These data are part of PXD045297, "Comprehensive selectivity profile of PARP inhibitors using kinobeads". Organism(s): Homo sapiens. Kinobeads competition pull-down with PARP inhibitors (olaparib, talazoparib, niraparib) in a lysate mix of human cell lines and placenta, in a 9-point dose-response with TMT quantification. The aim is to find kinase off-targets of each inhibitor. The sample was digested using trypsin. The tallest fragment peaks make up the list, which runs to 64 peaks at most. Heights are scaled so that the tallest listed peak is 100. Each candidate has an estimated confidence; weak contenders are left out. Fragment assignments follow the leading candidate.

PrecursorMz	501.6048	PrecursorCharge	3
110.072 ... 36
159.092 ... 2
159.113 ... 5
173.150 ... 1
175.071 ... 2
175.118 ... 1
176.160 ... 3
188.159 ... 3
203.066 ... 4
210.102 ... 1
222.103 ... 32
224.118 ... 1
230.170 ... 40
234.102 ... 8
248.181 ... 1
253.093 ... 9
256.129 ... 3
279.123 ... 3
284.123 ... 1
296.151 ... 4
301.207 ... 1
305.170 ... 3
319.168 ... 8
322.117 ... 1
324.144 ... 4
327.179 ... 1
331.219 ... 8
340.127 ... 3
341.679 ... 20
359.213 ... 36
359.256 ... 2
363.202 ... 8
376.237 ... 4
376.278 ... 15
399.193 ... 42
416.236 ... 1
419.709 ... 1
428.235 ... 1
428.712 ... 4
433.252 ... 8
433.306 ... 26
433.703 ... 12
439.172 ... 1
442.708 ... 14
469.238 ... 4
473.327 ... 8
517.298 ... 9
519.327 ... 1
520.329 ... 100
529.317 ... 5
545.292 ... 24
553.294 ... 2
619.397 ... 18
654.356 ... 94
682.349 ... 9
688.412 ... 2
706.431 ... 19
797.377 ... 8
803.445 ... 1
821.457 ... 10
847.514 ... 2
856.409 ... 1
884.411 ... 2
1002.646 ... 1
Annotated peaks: y1 = 376.278, y3 = 520.329, y4 = 619.397, y5 = 706.431, y6 = 821.457, b1 = 359.213, b2 = 545.292, b3 = 682.349, b3++ = 341.679, b4 = 797.377, b4++ = 399.193, b5 = 884.411, b5++ = 442.708, y6-H2O = 803.445, b5-H2O++ = 433.703, a1 = 331.219, a2 = 517.298, a3 = 654.356, a5 = 856.409, int DS-CO = 175.071, int DS = 203.066, int HD = 253.093, int WH-CO = 296.151, int HDS-H2O = 322.117, int WH = 324.144, int HDS = 340.127, int WHD = 439.172, Imm-H = 110.072, Imm-W = 159.092, whole tag = 230.170
Possible identities:
1) [+229.1629]-EWHDSVSGK[+229.1629], probability 0.99
Modified residues: a TMT 6/10/11-plex tag on the N-terminus and a TMT 6/10/11-plex tag on K9; Elemental formula: C61[13C]8H105N15[15N]2O20; Mass error: -0.3 ppm; Share of listed intensity explained: 78%; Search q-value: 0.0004; Protein match: Aldehyde dehydrogenase 1A1 (ALDH1A1, P00352); Location: 28-36; Protein's organism: Homo sapiens